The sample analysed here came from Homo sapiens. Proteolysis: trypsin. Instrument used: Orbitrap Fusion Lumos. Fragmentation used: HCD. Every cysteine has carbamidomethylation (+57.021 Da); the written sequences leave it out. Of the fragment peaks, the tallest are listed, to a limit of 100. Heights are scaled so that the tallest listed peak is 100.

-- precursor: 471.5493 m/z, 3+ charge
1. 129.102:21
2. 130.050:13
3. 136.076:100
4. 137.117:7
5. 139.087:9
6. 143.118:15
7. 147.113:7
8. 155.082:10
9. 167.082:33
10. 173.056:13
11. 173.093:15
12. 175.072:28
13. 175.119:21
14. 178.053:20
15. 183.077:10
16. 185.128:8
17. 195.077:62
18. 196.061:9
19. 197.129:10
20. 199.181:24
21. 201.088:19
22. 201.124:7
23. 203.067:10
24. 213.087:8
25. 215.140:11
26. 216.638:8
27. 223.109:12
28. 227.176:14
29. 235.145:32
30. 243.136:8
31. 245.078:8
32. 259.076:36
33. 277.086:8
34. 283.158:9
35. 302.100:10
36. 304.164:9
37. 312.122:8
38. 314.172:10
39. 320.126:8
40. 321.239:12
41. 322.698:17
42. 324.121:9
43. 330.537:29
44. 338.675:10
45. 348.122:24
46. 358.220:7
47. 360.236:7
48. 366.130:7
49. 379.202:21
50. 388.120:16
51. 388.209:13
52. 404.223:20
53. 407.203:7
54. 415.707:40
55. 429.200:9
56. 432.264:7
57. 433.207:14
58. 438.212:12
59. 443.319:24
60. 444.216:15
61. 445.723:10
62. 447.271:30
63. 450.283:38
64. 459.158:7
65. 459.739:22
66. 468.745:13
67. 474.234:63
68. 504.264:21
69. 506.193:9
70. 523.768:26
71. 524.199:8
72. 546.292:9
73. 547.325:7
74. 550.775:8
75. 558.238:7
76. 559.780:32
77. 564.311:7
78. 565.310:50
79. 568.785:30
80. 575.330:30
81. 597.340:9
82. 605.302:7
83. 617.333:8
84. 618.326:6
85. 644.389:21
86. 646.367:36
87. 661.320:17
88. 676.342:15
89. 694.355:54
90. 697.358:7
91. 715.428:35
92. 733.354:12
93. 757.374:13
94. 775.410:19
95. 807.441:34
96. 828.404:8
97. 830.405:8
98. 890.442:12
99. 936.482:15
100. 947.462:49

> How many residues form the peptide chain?
Length: 11 residues.

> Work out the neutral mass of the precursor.
Computed: 1411.626 Da. Method: (m/z − 1.00728) × 3.

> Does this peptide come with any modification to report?
Yes. To report: oxidation on M2, a heavy SILAC label on R10 and a heavy SILAC label on K11.

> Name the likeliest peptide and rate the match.
EM(+15.99)EAELEDER(+10.01)K(+8.01) (0.99)

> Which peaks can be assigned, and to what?
y1-H2O (137.117), b2-CH4SO (213.087), y3-H2O²⁺ (216.638), b2-H2O (259.076), b2 (277.086), y4²⁺ (283.158), AEL internal (314.172), y2 (321.239), y5-H2O²⁺ (338.675), b3-H2O (388.120), y6²⁺ (404.223), y3 (450.283), b4-H2O (459.158), y7-H2O²⁺ (459.739), y7²⁺ (468.745), y8²⁺ (504.264), y9-H2O²⁺ (559.780), y4 (565.310), y9²⁺ (568.785), y5-H2O (676.342), y5 (694.355), y6 (807.441), y7 (936.482)

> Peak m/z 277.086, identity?
At m/z 277.086: b2, corresponding to the first 2 residues (EM), charge 1+.

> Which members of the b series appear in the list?
b2.